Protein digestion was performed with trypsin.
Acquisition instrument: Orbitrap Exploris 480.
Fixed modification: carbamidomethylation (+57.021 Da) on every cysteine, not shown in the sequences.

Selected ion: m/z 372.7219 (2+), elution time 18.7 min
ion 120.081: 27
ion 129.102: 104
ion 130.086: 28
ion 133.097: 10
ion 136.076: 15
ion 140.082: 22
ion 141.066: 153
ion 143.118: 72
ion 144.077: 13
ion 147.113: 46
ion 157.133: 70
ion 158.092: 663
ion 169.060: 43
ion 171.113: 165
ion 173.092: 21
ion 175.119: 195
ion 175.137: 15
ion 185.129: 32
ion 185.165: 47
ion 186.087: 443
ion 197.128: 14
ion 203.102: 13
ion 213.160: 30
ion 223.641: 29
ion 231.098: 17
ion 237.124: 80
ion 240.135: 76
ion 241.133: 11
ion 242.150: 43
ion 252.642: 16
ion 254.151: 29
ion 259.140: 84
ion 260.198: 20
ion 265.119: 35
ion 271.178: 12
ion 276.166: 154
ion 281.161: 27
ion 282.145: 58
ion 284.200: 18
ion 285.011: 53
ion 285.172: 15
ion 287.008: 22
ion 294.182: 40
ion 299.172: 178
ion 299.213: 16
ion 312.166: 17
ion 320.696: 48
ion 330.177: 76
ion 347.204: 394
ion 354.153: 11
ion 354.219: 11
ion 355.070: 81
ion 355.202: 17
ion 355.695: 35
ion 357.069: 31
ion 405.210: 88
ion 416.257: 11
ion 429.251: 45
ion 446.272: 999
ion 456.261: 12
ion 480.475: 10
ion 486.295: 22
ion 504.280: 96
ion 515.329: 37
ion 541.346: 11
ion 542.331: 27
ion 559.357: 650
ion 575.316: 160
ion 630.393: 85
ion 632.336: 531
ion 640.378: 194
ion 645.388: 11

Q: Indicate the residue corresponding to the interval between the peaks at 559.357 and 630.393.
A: The gap amounts to 71.036; the matching residue is alanine (A) at residue mass 71.037.

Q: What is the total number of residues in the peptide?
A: 7 residues in total.

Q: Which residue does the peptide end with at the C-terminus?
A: R, that is, arginine.

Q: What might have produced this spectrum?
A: NAIVATR
Estimated probability: 99%
Could also be: n/a

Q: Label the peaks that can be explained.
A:
ion	m/z
AI-CO internal	157.133
a2	158.092
b2-NH3	169.060
AT internal	173.092
y1	175.119
AI internal	185.129
IV-CO internal	185.165
b2	186.087
IV internal	213.160
y4²⁺	223.641
y2-NH3	259.140
a3	271.178
y2	276.166
b3-H2O	281.161
b3-NH3	282.145
AIV internal	284.200
b3	299.172
y3-NH3	330.177
y3	347.204
y4	446.272
y5-H2O	541.346
y5-NH3	542.331
y5	559.357
y6	630.393
Probably co-isolated: LGAVETR/2 at m/z 373.21, with b2 171.113, b3 242.150, y3 405.210, y4 504.280, y5 575.316, y6 632.336